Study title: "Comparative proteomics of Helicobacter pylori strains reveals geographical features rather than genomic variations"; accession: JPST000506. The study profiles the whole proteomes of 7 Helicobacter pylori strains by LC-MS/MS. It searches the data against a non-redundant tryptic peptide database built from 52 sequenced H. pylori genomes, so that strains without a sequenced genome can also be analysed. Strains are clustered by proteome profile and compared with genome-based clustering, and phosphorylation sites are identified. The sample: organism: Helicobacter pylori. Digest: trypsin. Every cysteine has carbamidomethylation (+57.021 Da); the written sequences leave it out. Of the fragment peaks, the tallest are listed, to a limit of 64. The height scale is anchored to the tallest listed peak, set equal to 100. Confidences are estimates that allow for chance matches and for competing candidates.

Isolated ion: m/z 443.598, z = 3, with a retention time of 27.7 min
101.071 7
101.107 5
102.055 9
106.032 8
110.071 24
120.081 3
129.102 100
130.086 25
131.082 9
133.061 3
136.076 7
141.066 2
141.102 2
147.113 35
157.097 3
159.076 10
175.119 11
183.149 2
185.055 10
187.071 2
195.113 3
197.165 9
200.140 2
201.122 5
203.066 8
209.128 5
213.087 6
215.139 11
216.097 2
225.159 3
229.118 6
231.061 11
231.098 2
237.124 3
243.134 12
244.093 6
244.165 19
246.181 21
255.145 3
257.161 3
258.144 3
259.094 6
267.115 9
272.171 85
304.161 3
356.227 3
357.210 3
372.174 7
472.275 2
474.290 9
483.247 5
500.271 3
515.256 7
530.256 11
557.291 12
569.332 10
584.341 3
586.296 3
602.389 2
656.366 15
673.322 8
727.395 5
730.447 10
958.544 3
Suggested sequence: KLEEVGAKVEVK
Estimated probability: 99%
Other candidates: n/a
PTMs: none; Calculated mass: 1327.7711 Da; Matched intensity: 42%; Bonds covered: 8 of 11; Protein: Large ribosomal subunit protein bL12 (rplL, P55834); Residues: 114-125; Residues whose order the peaks leave open: K1-E3, V9-E10
Fragment matches: 101.107 (a1); 102.055 (E immonium); 129.102 (y1-H2O); 130.086 (y1-NH3); 147.113 (y1); 225.159 (b2-NH3); 246.181 (y2); 257.161 (GAK internal); 356.227 (VGAK internal); 357.210 (y3-H2O); 372.174 (LEE internal); 472.275 (a4); 474.290 (y4); 483.247 (b4-NH3); 500.271 (b4); 602.389 (y5); 656.366 (b6); 727.395 (b7); 730.447 (y7); 958.544 (y9)